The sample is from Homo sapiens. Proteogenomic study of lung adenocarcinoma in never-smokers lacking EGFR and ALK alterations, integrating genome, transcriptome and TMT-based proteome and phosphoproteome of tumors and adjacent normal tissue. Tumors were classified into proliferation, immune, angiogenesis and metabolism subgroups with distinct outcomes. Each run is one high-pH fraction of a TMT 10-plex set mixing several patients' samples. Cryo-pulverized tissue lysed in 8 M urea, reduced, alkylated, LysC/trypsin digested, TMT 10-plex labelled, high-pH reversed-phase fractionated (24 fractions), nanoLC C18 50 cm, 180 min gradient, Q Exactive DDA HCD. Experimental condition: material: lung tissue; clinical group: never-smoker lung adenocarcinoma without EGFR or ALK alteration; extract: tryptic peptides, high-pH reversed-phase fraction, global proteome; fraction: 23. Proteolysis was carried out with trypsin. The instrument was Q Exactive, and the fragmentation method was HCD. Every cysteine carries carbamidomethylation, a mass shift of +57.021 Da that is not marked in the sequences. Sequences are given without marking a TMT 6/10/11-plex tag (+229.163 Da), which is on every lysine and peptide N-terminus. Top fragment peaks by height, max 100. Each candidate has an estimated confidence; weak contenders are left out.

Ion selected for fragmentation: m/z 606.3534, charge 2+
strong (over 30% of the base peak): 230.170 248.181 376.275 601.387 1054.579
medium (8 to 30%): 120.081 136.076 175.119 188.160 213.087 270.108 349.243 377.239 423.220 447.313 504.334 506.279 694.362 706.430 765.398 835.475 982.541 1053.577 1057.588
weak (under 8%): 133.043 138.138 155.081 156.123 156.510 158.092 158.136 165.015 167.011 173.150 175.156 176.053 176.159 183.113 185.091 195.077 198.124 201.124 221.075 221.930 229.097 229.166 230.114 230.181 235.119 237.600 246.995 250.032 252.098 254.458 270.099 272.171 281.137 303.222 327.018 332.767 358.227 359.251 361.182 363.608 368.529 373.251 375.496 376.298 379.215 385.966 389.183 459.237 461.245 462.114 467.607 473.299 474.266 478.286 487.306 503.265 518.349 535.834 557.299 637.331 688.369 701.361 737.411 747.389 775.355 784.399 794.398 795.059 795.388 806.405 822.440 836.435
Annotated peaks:
ion	m/z
y1 +K	376.275
y2 +A	447.313
y3 +A	518.349
y5 +TS	706.430
y6 +E	835.475
b1 +F	377.239
b2 +E	506.279
b4 +TS	694.362
b5 +A	765.398
b6 +A	836.435
y1-NH3	359.251
b5-H2O	747.389
a1	349.243
a2	478.286
int SAA	230.114
F immonium	120.081
cleaved tag	230.170
ID: FETSAAK, probability 0.95
Theoretical neutral mass: 1210.6963 Da | Error: -3.4 ppm | Share of listed intensity explained: 41% | Precursor neutral mass: 1210.692 Da